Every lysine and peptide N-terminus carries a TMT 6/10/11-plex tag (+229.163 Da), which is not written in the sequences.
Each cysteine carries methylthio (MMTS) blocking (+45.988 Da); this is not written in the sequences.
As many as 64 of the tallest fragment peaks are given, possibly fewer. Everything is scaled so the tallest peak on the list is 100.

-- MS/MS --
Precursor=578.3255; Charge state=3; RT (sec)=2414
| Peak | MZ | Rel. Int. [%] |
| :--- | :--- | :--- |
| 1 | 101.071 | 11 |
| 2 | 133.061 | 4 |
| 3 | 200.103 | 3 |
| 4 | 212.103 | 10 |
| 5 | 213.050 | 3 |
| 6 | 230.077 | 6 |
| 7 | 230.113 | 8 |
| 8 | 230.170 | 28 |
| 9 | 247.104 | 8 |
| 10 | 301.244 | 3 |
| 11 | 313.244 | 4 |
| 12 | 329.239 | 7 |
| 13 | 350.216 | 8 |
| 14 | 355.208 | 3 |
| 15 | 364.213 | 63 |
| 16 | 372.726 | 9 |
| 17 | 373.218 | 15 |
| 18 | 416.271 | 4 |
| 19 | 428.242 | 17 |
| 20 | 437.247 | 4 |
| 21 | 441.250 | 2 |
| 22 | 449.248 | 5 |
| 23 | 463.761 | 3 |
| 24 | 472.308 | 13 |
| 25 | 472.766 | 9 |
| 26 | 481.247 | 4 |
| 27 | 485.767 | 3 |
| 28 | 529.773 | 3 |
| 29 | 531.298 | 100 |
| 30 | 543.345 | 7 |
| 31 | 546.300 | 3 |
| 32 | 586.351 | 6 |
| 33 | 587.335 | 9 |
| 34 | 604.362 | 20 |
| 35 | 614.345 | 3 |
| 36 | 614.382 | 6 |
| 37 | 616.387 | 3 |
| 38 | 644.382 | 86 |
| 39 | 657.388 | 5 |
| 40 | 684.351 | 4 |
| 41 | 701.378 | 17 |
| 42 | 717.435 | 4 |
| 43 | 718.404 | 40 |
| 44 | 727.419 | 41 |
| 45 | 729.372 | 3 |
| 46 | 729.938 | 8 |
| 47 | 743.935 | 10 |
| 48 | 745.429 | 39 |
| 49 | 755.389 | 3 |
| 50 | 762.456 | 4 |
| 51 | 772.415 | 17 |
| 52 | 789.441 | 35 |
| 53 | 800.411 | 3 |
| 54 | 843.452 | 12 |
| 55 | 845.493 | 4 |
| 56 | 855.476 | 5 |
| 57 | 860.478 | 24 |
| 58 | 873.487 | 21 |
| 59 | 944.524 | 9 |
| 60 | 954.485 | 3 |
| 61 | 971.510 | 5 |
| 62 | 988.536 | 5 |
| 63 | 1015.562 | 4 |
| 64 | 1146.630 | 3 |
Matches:
* VSDLTQAANKNN - 99%
Mods: only the fixed ones
Elemental formula: C67[13C]8H127N19[15N]2O25
Error: +1.5 ppm
Matched intensity: 77%
Peaks accounted for:
imm(Q)	101.071
y1	133.061
int(QA)	200.103
int(TQ-H2O)	212.103
y2-NH3	230.077
int(TQ)	230.113
tag ion	230.170
y2	247.104
a1	301.244
b1	329.239
b2	416.271
int(NK)	472.308
b3	531.298
int(ANK)	543.345
y3-H2O	586.351
y3-NH3	587.335
y3	604.362
int(AANK)	614.382
a4	616.387
b4	644.382
int(ANKN)	657.388
y4-NH3	701.378
a5	717.435
y4	718.404
b5-H2O	727.419
b10(2+)	743.935
b5	745.429
y5-NH3	772.415
y5	789.441
y6-NH3	843.452
a6	845.493
b6-H2O	855.476
y6	860.478
b6	873.487
b7	944.524
y7-NH3	971.510
y7	988.536
b8	1015.562

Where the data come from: Source organism: Mus musculus. Recorded for this sample: strain: C57BL/6J; material: quadriceps muscle; extract: TiO2 phosphopeptide enrichment (acetyl-lysine flow-through); sex: male; mixed groups: young, aged, aged + Corylin, pooled reference. Digested with trypsin. Source instrument: Orbitrap Fusion Lumos.